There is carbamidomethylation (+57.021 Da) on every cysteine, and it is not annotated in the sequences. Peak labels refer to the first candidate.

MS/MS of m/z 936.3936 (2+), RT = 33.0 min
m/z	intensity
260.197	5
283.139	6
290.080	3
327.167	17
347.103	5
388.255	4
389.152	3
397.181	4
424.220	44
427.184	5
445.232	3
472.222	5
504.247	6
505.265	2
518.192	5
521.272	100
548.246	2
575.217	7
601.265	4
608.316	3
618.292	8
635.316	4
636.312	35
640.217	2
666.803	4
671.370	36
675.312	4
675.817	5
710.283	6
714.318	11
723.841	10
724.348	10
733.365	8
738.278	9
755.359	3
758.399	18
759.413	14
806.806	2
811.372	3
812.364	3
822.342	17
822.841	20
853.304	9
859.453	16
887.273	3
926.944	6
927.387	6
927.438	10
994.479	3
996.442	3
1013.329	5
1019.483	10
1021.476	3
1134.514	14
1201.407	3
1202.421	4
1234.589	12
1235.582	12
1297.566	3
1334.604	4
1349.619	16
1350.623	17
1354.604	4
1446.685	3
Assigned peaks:
| m/z | ion |
|---|---|
| 260.197 | y2 |
| 388.255 | y3 |
| 671.370 | y6 |
| 758.399 | y7 |
| 859.453 | y8 |
| 1019.483 | y9 |
| 1134.514 | y10 |
| 1297.566 | y11 |
| 1354.604 | y12 |
| 822.342 | y14^2 |
| 389.152 | b3 |
| 518.192 | b4 |
| 575.217 | b5 |
| 738.278 | b6 |
| 853.304 | b7 |
| 1013.329 | b8 |
| 1201.407 | b10 |
| 710.283 | a6 |
| 927.387 | precursor-H2O^2 |
| 347.103 | internal CEG |
| 822.841 | y14^2 13C |
| 1202.421 | b10 13C |
Proposed peptide: VECEGYDCTSPDAQIK - secure, 99%
Mods: only the fixed ones | Chemical formula: C76H118N20O31S2 | Calculated monoisotopic mass: 1870.7713 Da | Intensity explained: 33% | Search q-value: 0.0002 | Precursor neutral mass: 1870.773 Da

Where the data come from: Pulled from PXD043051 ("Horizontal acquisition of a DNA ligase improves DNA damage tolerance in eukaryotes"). The sample was obtained from Adineta vaga. Proteins were proteolysed with trypsin. The data come from timsTOF Pro.